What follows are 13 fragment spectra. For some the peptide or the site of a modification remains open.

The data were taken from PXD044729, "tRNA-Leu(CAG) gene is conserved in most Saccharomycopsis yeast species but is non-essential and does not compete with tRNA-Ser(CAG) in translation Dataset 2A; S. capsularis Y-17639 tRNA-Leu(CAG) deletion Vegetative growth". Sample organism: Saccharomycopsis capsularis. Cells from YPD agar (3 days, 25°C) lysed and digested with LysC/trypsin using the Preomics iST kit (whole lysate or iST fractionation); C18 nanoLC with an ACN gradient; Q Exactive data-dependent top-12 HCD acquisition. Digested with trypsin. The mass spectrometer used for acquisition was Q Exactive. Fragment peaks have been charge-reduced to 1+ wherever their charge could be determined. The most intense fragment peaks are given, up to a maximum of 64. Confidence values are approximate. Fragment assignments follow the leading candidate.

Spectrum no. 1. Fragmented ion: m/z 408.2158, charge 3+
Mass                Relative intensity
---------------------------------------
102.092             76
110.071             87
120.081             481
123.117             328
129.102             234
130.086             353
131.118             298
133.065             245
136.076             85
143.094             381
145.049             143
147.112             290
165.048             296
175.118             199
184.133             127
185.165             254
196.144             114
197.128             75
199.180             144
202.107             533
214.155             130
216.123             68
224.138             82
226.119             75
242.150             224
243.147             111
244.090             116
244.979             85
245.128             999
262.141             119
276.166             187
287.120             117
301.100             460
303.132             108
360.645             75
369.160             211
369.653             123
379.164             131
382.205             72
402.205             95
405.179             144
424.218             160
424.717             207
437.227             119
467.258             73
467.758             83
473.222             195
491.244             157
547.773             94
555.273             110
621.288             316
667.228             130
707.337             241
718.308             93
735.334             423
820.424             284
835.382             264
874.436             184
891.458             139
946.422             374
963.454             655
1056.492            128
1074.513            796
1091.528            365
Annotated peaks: 129.102 is y1-H2O | 130.086 is y1-NH3 | 147.112 is y1 | 214.155 is a2 | 224.138 is b2-H2O | 242.150 is b2 | 262.141 is y2 | 369.160 is y6-H2O²⁺ | 369.653 is y6-NH3²⁺ | 491.244 is y8²⁺ | 555.273 is y9²⁺ | 621.288 is b5 | 707.337 is a6 | 718.308 is b6-NH3 | 735.334 is b6 | 1091.528 is y9-H2O
Possible peptides:
  IQLIDNLLDK and a calcium ion in place of two protons (+37.947 Da), position not fixed by the fragments (90%)

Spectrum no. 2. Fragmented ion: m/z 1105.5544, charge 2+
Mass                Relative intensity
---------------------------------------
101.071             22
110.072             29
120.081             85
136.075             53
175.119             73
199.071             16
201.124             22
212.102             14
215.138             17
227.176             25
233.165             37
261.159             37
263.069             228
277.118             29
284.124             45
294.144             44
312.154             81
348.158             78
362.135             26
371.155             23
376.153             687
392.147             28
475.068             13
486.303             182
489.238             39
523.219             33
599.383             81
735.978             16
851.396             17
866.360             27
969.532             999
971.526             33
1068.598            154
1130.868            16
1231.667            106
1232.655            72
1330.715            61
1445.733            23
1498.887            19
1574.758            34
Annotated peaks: 120.081 is imm F | 136.075 is imm Y | 175.119 is y1 | 199.071 is b2-CH4SO | 215.138 is int. TL | 227.176 is int. IL | 233.165 is int. LF-CO | 261.159 is int. LF | 263.069 is b2 | 277.118 is int. FE | 312.154 is b3-CH4SO | 348.158 is a3 | 376.153 is b3 | 392.147 is int. FED | 486.303 is y4 | 489.238 is b4 | 969.532 is y9 | 1068.598 is y10 | 1231.667 is y11
Possible peptides:
  M[+15.9949]DILFEDVYVPGSE[+14.0157]VPTLR (50%)

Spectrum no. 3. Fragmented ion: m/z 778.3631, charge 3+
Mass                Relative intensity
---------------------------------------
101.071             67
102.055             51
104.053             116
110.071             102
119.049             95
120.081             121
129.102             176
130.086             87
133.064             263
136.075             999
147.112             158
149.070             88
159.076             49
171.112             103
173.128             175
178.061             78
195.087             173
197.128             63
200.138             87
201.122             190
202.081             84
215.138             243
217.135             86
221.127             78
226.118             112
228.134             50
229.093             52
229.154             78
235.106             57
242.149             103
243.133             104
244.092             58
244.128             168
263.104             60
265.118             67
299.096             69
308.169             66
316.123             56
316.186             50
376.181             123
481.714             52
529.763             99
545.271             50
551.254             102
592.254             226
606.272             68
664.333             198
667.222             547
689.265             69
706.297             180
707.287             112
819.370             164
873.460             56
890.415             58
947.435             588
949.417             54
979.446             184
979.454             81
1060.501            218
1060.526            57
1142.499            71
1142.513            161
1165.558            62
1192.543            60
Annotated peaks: 101.071 is imm Q | 102.055 is imm E | 104.053 is imm M | 110.071 is imm H | 129.102 is y1-H2O | 130.086 is y1-NH3 | 136.075 is imm Y | 147.112 is y1 | 171.112 is int. IG | 173.128 is int. IS-CO | 195.087 is b2 | 200.138 is int. IN-CO | 201.122 is int. IS | 202.081 is int. SN | 228.134 is int. IN | 229.093 is int. NN | 242.149 is int. LQ | 244.092 is int. QN[+0.9840] | 244.128 is y2-H2O | 308.169 is b3 | 316.123 is int. SNN | 376.181 is y3 | 481.714 is b9-NH3²⁺ | 551.254 is b5 | 592.254 is y5 | 664.333 is b6 | 689.265 is y6-NH3 | 706.297 is y6 | 819.370 is y7 | 890.415 is y8 | 947.435 is y9 | 949.417 is y17²⁺ | 979.454 is b9 | 1060.526 is y10 | 1142.513 is b10
Possible peptides:
  GHLQN[+0.9840]ISNNYMIGAINSENDK (75%)
  GHLQ[+0.9840]NISNNYMIGAINSENDK (20%)
Same sequence; the site is what is uncertain.

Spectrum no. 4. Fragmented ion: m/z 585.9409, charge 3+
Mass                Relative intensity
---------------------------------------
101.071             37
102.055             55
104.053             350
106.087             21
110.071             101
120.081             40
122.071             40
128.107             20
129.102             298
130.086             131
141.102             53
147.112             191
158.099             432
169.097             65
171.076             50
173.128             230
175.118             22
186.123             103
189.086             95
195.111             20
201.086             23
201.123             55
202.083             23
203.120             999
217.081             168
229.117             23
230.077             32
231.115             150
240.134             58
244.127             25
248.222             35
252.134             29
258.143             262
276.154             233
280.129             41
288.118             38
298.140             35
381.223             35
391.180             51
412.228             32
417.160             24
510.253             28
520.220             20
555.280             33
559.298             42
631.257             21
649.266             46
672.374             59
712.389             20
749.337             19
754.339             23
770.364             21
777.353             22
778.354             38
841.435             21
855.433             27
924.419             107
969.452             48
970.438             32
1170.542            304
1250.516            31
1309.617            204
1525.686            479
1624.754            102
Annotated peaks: 102.055 is imm E | 104.053 is imm M | 120.081 is imm F | 129.102 is y1-H2O | 130.086 is y1-NH3 | 147.112 is y1 | 189.086 is int. SE-CO | 201.086 is int. EA | 203.120 is a2 | 217.081 is int. SE | 231.115 is b2 | 258.143 is y2-H2O | 276.154 is y2 | 288.118 is int. SEA | 391.180 is y3 | 417.160 is int. SEAE | 520.220 is y4 | 555.280 is y8²⁺ | 631.257 is y5-H2O | 649.266 is y5 | 754.339 is y12-H2O²⁺ | 777.353 is y6 | 924.419 is y7 | 1309.617 is y10 | 1525.686 is y12 | 1624.754 is y13
Possible peptides:
  MVSEAEK[+57.0215]FKEEDEK (90%)
Matched intensity: 64%
Cleavages seen: 11 of 13

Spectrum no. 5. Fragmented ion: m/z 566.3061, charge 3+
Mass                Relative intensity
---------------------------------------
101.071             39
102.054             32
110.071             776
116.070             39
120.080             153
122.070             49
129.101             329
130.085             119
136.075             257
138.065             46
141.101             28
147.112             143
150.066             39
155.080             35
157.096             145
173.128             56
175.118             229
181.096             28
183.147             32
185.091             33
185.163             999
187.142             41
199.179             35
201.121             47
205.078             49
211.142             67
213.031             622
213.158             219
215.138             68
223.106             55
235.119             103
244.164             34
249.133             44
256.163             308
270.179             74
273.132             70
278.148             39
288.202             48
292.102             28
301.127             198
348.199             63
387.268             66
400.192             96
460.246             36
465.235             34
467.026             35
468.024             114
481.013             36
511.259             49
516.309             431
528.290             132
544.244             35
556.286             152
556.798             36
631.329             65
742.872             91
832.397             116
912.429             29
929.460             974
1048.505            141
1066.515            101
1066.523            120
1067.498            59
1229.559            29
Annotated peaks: 102.054 is imm E | 110.071 is imm H | 129.101 is int. VG-CO | 136.075 is imm Y | 157.096 is int. VG | 175.118 is y1 | 185.091 is int. PS | 185.163 is a2 | 213.158 is b2 | 235.119 is int. HP | 256.163 is int. VGV | 270.179 is b3 | 273.132 is int. YH-CO | 301.127 is int. YH | 387.268 is y3 | 400.192 is int. VYH | 465.235 is y8²⁺ | 516.309 is y4 | 631.329 is y5 | 742.872 is y13²⁺ | 912.429 is y8-NH3 | 929.460 is y8 | 1048.505 is y9-H2O | 1066.523 is y9
Possible peptides:
  IVGVVYHPSNN[+0.9840]ELVR (98%)
Matched intensity: 66%
Cleavages seen: 8 of 14

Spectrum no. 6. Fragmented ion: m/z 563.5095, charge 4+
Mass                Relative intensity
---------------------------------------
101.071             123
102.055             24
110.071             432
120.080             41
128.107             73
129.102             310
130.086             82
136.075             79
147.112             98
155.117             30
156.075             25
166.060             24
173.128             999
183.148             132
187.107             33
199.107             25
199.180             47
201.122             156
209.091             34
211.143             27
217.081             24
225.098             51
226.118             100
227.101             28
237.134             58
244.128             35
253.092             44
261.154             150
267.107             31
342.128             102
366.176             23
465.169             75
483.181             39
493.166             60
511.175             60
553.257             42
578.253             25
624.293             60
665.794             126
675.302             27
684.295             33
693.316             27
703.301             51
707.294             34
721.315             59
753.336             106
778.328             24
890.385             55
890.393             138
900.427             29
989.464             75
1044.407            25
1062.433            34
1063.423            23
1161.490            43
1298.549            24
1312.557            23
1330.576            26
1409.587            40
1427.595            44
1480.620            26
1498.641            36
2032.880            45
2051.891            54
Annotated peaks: 120.080 is imm F | 129.102 is y1-H2O | 130.086 is y1-NH3 | 147.112 is y1 | 201.122 is y2-NH3 | 703.301 is b7-H2O | 721.315 is b7
Possible peptides:
  TMSSNSLVTDSAAGATAFSC[+57.0215]AAK as its M+3 isotope (55%)
  TMSSN[+0.9840]SLVTDSAAGATAFSC[+57.0215]AAK as its M+2 isotope (5%)
Either deamidation, or the instrument picked a heavier isotope.

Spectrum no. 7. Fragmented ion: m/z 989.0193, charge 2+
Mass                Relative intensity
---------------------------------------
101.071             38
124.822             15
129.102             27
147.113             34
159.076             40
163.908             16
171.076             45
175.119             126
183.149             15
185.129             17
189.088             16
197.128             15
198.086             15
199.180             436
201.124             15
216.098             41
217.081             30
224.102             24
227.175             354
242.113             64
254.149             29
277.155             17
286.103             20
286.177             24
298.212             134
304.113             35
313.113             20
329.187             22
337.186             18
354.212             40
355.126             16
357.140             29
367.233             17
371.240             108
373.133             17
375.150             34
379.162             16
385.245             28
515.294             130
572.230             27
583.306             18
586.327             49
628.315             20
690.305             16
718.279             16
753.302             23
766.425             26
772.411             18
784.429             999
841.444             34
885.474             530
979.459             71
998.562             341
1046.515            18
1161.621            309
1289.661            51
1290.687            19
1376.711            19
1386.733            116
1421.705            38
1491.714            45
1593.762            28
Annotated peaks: none made
Possible peptides: not identified

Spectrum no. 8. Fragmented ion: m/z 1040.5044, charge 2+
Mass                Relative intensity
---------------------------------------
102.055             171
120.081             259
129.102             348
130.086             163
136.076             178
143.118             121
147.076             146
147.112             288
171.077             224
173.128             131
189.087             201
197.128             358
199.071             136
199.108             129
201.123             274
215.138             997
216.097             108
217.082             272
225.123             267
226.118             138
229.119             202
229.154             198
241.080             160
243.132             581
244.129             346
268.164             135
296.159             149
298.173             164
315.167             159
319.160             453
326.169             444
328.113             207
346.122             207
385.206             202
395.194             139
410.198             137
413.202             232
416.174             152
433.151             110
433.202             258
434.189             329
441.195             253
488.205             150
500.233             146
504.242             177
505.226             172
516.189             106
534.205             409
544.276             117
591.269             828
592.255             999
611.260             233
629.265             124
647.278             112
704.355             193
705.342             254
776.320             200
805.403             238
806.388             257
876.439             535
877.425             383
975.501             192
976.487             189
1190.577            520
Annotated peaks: 102.055 is a1 | 129.102 is y1-H2O | 130.086 is y1-NH3 | 147.112 is y1 | 171.077 is int. TS-H2O | 173.128 is int. IS-CO | 189.087 is int. TS | 199.071 is int. SE-H2O | 201.123 is int. IS | 215.138 is a2 | 216.097 is int. SQ | 217.082 is int. SE | 225.123 is b2-H2O | 243.132 is b2 | 244.129 is y2-H2O | 315.167 is int. SQV | 319.160 is y3 | 326.169 is b3-H2O | 328.113 is int. SEE-H2O | 346.122 is int. SEE | 413.202 is b4-H2O | 416.174 is y4-H2O | 434.189 is y4 | 488.205 is y5-NH3 | 500.233 is b5-H2O | 505.226 is y5 | 544.276 is y11-NH3²⁺ | 592.255 is y6 | 629.265 is b6-H2O | 647.278 is b6 | 705.342 is y7 | 776.320 is b7 | 806.388 is y8 | 877.425 is y9 | 976.487 is y10
Possible peptides:
  EITSSEEISQVATISAN[+0.9840]GDK (50%)
  EITSSEEISQVATISANGDK as its M+1 isotope (30%)
  EITSSEEISQ[+0.9840]VATISANGDK (5%)

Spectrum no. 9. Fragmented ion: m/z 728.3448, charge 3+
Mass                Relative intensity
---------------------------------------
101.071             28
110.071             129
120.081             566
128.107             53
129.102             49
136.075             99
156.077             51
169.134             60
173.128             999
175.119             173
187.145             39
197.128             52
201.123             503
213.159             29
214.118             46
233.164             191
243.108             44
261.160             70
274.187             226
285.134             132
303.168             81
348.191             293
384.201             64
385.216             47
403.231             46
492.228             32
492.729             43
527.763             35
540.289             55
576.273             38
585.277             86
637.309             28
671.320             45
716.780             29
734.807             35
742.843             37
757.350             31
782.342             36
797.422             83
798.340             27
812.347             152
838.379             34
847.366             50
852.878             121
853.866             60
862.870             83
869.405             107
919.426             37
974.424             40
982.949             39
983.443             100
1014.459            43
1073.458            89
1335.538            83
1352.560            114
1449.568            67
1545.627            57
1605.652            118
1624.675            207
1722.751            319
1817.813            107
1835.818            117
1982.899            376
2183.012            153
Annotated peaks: 101.071 is imm Q | 110.071 is imm H | 120.081 is imm F | 173.128 is a2 | 175.119 is y1 | 201.123 is b2 | 213.159 is int. IV | 214.118 is int. NV | 233.164 is int. IF-CO | 261.160 is int. IF | 274.187 is y2 | 348.191 is b3 | 385.216 is y3-H2O | 403.231 is y3 | 540.289 is y4 | 671.320 is y5 | 812.347 is y14²⁺ | 852.878 is y15-H2O²⁺ | 869.405 is b8 | 982.949 is y17-H2O²⁺ | 983.443 is b9 | 1449.568 is y12-H2O | 1605.652 is y14-H2O | 1722.751 is y15 | 1817.813 is y16-H2O | 1835.818 is y16 | 1982.899 is y17 | 2183.012 is prec
Possible peptides:
  SIFIVGVDNVSSQQMHEVR with a calcium ion in place of two protons (+37.947 Da) (unlocalised) (90%)

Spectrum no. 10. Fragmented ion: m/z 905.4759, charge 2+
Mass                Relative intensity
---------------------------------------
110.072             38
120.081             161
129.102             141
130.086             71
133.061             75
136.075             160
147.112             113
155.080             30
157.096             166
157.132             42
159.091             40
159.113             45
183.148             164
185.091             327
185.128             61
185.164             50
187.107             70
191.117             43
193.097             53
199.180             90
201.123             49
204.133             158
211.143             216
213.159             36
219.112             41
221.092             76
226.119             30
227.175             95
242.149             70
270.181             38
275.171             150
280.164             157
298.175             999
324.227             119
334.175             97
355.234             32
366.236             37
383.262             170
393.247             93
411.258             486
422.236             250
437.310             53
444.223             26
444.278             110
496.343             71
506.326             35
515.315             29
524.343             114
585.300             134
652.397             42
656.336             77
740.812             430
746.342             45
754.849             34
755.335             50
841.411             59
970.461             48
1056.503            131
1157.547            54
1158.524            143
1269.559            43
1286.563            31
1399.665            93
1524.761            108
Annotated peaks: 120.081 is imm F | 129.102 is y1-H2O | 130.086 is y1-NH3 | 136.075 is imm Y | 147.112 is y1 | 157.096 is a2 | 183.148 is int. PI-CO | 185.091 is b2 | 187.107 is y2-NH3 | 191.117 is int. FA-CO | 199.180 is int. II-CO | 204.133 is y2 | 211.143 is int. PI | 219.112 is int. FA | 227.175 is int. II | 242.149 is int. LQ | 270.181 is a3 | 275.171 is y3 | 280.164 is b3-H2O | 298.175 is b3 | 324.227 is int. PII | 355.234 is int. ILQ | 383.262 is a4 | 393.247 is b4-H2O | 411.258 is b4 | 422.236 is y4 | 437.310 is int. PIIL | 496.343 is a5 | 506.326 is b5-H2O | 524.343 is b5 | 585.300 is y5 | 652.397 is b6 | 656.336 is y6 | 841.411 is y9 | 970.461 is y10 | 1158.524 is y12 | 1269.559 is y13-NH3 | 1399.665 is y14
Possible peptides:
  SPIILQTSQ[+0.9840]GGAAYFAGK (90%)
Matched intensity: 75%
Cleavages seen: 13 of 17

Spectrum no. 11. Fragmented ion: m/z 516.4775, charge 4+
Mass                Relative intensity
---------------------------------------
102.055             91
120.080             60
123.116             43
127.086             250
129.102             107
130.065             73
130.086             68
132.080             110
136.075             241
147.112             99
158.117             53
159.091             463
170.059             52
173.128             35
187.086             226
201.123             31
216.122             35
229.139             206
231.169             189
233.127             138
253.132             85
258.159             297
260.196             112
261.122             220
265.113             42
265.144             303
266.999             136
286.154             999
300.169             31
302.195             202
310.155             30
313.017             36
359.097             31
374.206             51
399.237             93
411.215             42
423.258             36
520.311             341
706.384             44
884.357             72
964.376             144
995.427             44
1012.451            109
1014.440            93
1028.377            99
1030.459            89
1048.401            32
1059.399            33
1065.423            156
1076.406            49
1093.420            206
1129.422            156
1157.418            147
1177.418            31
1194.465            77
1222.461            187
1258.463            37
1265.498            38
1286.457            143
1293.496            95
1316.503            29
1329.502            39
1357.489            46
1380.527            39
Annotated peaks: 102.055 is imm E | 129.102 is y1-H2O | 130.086 is y1-NH3 | 136.075 is imm Y | 147.112 is y1 | 159.091 is imm W | 260.196 is y2 | 374.206 is int. PYI | 423.258 is y3 | 520.311 is y4 | 706.384 is y5 | 1129.422 is a11 | 1157.418 is b11 | 1258.463 is a12 | 1286.457 is b12 | 1329.502 is a13 | 1357.489 is b13
Possible peptides:
  YGPSLMP[+15.9949]GGNEEAWPYIK and a calcium ion in place of two protons (+37.947 Da), position not fixed by the fragments (20%)
  YGPSLM[+15.9949]PGGNEEAWPYIK, carrying a calcium ion in place of two protons (+37.947 Da) at an undetermined site (15%)
Same sequence; the site is what is uncertain.

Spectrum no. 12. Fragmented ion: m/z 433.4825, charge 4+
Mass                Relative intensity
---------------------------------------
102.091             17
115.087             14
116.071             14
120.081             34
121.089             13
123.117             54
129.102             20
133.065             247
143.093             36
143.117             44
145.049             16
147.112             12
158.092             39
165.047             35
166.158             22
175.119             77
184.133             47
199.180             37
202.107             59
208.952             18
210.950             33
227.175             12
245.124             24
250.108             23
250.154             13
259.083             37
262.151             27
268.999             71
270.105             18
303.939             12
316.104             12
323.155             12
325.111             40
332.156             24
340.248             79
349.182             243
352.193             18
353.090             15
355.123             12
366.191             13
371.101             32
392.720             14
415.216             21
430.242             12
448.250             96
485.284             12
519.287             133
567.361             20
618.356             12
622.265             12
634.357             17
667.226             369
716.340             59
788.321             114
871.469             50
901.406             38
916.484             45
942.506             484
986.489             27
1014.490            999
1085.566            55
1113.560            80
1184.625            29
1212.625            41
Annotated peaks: 158.092 is y1-NH3 | 175.119 is y1 | 199.180 is a2 | 227.175 is b2 | 245.124 is y2-NH3 | 262.151 is y2 | 332.156 is y3-NH3 | 349.182 is y3 | 430.242 is y4-H2O | 448.250 is y4 | 519.287 is y5 | 618.356 is y6 | 986.489 is a10 | 1014.490 is b10 | 1085.566 is a11 | 1113.560 is b11 | 1184.625 is a12 | 1212.625 is b12
Possible peptides:
  IIAAIPNPADVVAVSSR plus a calcium ion in place of two protons (+37.947 Da), site not determined (90%)

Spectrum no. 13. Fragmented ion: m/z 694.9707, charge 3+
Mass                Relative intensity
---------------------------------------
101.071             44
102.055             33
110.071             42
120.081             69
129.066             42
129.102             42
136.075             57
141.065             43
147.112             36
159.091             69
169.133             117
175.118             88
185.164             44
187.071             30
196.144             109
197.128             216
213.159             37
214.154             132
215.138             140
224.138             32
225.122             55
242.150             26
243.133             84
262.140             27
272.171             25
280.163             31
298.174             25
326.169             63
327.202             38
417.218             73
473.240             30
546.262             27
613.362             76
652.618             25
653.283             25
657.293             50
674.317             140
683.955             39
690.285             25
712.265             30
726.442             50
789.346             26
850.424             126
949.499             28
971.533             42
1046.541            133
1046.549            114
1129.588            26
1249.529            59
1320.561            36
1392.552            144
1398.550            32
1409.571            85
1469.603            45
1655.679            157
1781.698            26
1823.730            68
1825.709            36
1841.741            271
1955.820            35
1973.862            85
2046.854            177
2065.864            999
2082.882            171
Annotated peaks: 101.071 is a1 | 102.055 is imm E | 159.091 is imm W | 175.118 is y1 | 214.154 is a2 | 224.138 is b2-H2O | 225.122 is b2-NH3 | 242.150 is b2 | 417.218 is y4 | 546.262 is y5 | 657.293 is y6-NH3 | 674.317 is y6 | 1392.552 is b12-NH3 | 1409.571 is b12 | 1469.603 is y13 | 1655.679 is y14 | 1823.730 is y16-H2O | 1841.741 is y16 | 2082.882 is prec
Possible peptides:
  QLGEWAGLC[+57.0215]QLDQEGNAR, carrying a calcium ion in place of two protons (+37.947 Da) at an undetermined site (40%)